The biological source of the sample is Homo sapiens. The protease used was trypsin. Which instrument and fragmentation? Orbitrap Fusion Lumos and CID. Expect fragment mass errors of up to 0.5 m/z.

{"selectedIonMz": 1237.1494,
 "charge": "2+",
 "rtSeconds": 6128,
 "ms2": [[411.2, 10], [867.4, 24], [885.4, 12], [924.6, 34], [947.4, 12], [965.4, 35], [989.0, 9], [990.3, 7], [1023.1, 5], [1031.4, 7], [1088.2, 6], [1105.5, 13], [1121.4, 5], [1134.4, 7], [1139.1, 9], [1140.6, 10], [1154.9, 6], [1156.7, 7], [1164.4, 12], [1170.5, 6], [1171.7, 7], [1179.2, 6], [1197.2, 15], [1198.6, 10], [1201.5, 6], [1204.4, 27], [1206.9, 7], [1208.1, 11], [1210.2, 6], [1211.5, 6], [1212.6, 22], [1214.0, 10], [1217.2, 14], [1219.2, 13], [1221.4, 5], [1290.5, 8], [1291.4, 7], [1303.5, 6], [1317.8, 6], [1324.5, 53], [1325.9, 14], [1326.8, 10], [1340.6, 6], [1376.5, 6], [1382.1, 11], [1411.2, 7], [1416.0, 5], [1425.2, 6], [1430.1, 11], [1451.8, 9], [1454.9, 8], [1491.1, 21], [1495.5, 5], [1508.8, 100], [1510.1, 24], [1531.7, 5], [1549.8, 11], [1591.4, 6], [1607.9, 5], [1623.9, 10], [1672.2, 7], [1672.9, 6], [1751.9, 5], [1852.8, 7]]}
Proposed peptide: (tmt)-T(ph)PLTQDPASITDNLLQLPAR 0.80 or (tmt)-TPLT(ph)QDPASITDNLLQLPAR 0.10
Measured neutral mass: 2472.284 Da
Fragment matches, taking the likeliest candidate:
924.6 → y8+
1140.6 → y10+
1508.8 → y14+
1623.9 → y15+
1751.9 → y16+
411.2 → b1+
965.4 → b6+
1549.8 → b12+
1023.1 → y19-H2O++
947.4 → b6-H2O+
1451.8 → b12-H3PO4+
1531.7 → b12-H2O+
1105.5 → a8+
867.4 → b6-H3PO4+ or y16-H2O++